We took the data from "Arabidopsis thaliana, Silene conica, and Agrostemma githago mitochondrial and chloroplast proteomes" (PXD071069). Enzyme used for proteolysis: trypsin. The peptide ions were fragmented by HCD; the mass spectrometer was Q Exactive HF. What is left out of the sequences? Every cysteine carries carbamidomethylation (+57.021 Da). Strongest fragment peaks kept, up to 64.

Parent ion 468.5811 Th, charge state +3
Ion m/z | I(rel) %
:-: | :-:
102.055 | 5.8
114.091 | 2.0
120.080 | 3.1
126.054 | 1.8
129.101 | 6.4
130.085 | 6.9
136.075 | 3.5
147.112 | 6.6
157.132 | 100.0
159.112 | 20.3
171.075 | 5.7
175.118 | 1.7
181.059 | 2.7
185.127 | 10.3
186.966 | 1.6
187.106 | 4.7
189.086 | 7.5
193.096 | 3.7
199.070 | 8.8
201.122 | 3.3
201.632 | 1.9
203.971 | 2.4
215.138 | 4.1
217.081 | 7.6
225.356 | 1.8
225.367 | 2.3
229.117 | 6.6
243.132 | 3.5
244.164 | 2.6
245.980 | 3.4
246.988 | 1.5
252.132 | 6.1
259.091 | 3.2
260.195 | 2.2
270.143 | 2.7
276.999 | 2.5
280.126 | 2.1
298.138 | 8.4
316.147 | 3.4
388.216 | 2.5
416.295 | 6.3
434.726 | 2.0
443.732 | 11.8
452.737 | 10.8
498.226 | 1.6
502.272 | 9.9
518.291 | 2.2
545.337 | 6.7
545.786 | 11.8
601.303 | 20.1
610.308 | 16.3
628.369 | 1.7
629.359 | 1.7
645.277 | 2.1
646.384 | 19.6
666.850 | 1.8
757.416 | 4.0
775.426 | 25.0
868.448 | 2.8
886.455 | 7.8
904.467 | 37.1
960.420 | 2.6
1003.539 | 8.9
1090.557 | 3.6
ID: AIESVEETERLK (prob. 90%)
Chemical formula: C59H102N16O23; Share of listed intensity explained: 86%; Bonds covered: 11 of 11; Precursor neutral mass: 1402.721 Da; Order not shown by the fragments: none
Ions assigned:
102.055	immonium E
129.101	y1-H2O
130.085	y1-NH3
147.112	y1
157.132	a2
159.112	internal SV-CO
185.127	b2
187.106	internal SV
189.086	internal ES-CO
199.070	internal ES-H2O
201.122	internal VE-CO
215.138	internal IE-CO
217.081	internal ES
229.117	internal VE
243.132	internal IE
259.091	internal EE
260.195	y2
298.138	internal ESV-H2O
316.147	internal ESV
388.216	y6^2+
416.295	y3
443.732	y7-H2O^2+
452.737	y7^2+
502.272	y8^2+
545.337	y4
545.786	y9^2+
601.303	y10-H2O^2+
610.308	y10^2+
628.369	y5-H2O
629.359	y5-NH3
646.384	y5
666.850	y11^2+
757.416	y6-H2O
775.426	y6
886.455	y7-H2O
904.467	y7
1003.539	y8
1090.557	y9